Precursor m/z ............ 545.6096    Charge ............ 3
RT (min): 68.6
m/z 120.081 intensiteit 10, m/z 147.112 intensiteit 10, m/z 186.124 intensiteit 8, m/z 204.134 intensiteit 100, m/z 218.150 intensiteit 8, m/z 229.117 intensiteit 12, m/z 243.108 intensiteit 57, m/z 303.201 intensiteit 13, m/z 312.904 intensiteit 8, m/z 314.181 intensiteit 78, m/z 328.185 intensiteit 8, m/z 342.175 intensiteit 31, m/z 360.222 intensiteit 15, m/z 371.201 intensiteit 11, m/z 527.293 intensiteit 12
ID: GKAYHVAAAFPSAC(+57.02)GK
Estimated probability: 60%
Alternative assignments: other 40%
Precursor neutral mass: 1633.807 Da
Fragment assignments: y2 (204.134); Imm-F (120.081); y1 (147.112); b2 (186.124)

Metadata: The material is from Microbacterium sp. Sample conditions: strain: Viu2A. Proteolysis was carried out with trypsin. The mass spectrometer used for acquisition was Q Exactive HF.